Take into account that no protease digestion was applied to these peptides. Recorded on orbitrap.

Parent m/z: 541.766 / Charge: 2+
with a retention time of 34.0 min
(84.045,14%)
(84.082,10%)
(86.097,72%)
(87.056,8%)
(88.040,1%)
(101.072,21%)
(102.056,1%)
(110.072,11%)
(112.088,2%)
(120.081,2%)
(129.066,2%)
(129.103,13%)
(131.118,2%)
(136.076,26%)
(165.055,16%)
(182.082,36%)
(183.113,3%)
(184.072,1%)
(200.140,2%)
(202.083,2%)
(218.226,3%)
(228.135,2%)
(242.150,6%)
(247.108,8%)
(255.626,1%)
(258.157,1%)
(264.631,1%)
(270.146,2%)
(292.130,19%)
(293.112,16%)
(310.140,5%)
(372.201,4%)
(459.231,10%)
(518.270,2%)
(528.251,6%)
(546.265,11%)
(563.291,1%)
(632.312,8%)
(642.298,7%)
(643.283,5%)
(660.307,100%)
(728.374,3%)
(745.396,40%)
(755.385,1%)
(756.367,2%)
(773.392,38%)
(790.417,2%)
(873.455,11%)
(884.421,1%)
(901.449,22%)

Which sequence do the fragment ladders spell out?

The precursor is at m/z 541.766, its charge is 2+, and its neutral mass is 1081.517 Da.

b series read N-terminus first; origin at a proton (1.007):
b2 258.157: +257.150 = a gap that may be E + K, or R + T (this step gives no order)
b3 372.201: +114.044 = N
b4 459.231: +87.030 = S
b5 546.265: +87.034 = S
b6 660.307: +114.042 = N
b7 773.392: +113.085 = L/I
b8 901.449: +128.057 = Q
What remains between the final b ion and the whole peptide (MH+, less water)? 163.07 = Y

Combined: [257.150]NSSNLQY. These steps give only the mass of each gap. Each L may be isoleucine.

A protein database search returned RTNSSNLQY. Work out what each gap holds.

257.150: RT, 257.149 by calculation
Peptide mass: 1081.515 Da (calculated).

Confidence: very strong, 99%
Marked peaks:
Imm-Q-NH3: 84.045
Imm-L/I: 86.097
Imm-N: 87.056
Imm-Q: 101.072
Imm-R-NH3: 112.088
Imm-Y: 136.076
y1: 182.082
internal-NS-H2O: 184.072
internal-NL-CO: 200.140
internal-NS: 202.083
internal-NL: 228.135
internal-LQ: 242.150
b2: 258.157
b5-H2O++: 264.631
y2-H2O: 292.130
y2-NH3: 293.112
y2: 310.140
b3: 372.201
b4: 459.231
a5: 518.270
b5-H2O: 528.251
b5: 546.265
a6: 632.312
b6-H2O: 642.298
b6-NH3: 643.283
b6: 660.307
a7: 745.396
b7-H2O: 755.385
b7-NH3: 756.367
b7: 773.392
a8: 873.455
b8-NH3: 884.421
b8: 901.449